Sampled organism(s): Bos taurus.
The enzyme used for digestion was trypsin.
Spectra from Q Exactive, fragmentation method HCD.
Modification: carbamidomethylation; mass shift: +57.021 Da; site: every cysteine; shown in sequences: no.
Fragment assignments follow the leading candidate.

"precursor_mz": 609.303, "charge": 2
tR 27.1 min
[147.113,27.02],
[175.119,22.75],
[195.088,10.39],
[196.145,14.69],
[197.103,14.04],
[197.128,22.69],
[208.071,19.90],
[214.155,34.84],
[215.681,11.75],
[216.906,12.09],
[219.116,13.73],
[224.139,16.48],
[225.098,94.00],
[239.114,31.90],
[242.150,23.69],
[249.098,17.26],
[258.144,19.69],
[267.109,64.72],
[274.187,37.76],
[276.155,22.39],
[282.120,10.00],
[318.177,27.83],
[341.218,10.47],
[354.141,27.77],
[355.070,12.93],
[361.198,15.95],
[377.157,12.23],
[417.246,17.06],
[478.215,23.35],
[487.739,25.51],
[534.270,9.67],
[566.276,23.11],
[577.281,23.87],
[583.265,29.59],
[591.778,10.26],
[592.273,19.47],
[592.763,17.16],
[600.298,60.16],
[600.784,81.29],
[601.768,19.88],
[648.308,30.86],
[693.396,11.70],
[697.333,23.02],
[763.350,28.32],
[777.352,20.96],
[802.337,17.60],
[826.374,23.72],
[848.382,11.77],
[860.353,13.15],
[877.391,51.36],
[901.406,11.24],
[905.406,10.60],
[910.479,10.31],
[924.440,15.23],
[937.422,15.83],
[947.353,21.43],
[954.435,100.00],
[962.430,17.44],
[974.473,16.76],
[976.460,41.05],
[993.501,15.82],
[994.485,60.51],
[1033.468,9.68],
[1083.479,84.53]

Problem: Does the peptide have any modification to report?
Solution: No modification to report.

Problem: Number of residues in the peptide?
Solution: Residue count: 11.

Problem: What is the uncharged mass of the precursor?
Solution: In daltons, 1216.591, from (m/z − 1.00728) × 2.

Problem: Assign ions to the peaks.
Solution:
y1 +K	147.113
y2 +E	276.155
y4 +SD	478.215
y5 +V	577.281
y7 +GE	763.350
y8 +N	877.391
y9 +V	976.460
b2 +QL	242.150
b3 +V	341.218
y2-H2O	258.144
b2-H2O	224.139
b9-H2O	924.440
a2	214.155
precursor-H2O++	600.298
precursor-NH3++	600.784

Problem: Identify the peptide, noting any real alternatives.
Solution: {"QLVNGEVSDEK": "very high, 99%"}